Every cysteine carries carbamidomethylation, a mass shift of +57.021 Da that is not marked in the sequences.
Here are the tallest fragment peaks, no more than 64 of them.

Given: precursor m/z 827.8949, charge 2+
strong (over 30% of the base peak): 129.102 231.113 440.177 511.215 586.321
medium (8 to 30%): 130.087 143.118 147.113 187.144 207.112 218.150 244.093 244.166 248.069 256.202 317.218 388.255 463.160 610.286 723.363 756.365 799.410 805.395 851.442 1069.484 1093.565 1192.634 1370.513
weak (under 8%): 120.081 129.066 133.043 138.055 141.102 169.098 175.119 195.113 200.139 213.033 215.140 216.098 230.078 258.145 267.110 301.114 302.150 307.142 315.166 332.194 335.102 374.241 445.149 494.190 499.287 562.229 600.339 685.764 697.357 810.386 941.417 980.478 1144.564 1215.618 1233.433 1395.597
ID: SCSQVLEHQPDNIK
Chance of being right: 0.99
Mods: only the fixed ones | Formula: C68H111N21O25S | Theoretical neutral mass: 1653.7781 Da | Error: -1.7 ppm | Matched intensity: 32% | Precursor neutral mass: 1653.775 Da | Residues whose order the peaks leave open: S1-C2, P10-D11
Interpreted peaks: y1-H2O 129.102, y1-NH3 130.087, immonium C(cam) 133.043, y1 147.113, b2 248.069, int SQV 315.166, b3 335.102, y3 374.241, b4-H2O 445.149, b4 463.160, b5 562.229, y5 586.321, y6-NH3 697.357, y7 851.442, b8 941.417, y8 980.478, b9 1069.484, y9 1093.565, y10 1192.634, b12 1395.597

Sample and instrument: The sample was obtained from Mus musculus. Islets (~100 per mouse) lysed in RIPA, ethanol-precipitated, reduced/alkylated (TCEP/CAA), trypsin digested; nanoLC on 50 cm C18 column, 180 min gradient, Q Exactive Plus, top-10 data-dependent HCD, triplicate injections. The sample: strain: NOD; material: pancreatic islets. Digestion was done with trypsin. Peaks come from MaxQuant's processed lists, in which most multiply charged fragments are given as 1+.